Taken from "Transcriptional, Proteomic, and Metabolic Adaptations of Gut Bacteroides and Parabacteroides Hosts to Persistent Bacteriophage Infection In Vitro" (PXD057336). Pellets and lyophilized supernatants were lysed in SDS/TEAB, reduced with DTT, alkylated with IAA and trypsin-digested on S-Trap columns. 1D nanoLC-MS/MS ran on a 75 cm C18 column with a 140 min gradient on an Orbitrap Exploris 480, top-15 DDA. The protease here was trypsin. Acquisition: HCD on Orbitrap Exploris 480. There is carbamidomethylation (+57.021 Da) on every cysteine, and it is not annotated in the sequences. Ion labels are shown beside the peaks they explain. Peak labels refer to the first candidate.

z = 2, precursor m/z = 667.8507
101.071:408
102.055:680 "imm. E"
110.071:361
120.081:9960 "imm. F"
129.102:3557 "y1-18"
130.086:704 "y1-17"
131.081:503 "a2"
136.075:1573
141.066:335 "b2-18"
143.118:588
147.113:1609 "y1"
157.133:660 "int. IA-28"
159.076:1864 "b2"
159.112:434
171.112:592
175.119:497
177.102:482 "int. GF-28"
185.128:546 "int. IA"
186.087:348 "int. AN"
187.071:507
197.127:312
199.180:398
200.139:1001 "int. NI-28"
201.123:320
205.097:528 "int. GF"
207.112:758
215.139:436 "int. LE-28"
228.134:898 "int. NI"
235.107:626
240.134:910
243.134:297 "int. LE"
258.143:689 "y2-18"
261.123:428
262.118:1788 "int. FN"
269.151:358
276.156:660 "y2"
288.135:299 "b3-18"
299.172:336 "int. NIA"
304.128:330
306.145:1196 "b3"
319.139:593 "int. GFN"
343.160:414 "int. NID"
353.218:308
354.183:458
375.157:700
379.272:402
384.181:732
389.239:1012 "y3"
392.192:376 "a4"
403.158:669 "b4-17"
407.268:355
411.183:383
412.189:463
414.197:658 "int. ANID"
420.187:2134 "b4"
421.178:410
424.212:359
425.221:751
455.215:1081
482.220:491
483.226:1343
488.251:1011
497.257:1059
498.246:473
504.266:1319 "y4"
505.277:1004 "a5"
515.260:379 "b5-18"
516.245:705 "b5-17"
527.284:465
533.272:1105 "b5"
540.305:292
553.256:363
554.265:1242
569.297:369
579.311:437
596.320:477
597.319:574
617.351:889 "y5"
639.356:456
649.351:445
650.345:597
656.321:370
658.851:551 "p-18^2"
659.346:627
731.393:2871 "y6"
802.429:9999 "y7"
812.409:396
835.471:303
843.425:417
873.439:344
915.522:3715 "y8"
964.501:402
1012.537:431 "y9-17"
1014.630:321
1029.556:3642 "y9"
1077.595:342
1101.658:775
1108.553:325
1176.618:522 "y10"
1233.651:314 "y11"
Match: TGFNIANIDLEK (99%)
Formula: C59H95N15O20
Monoisotopic mass: 1333.6878 Da
Precursor mass error: -0.7 ppm
Intensity explained: 67%
Backbone bonds with an ion: 11 of 11
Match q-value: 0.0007
Stretches of unproven order: none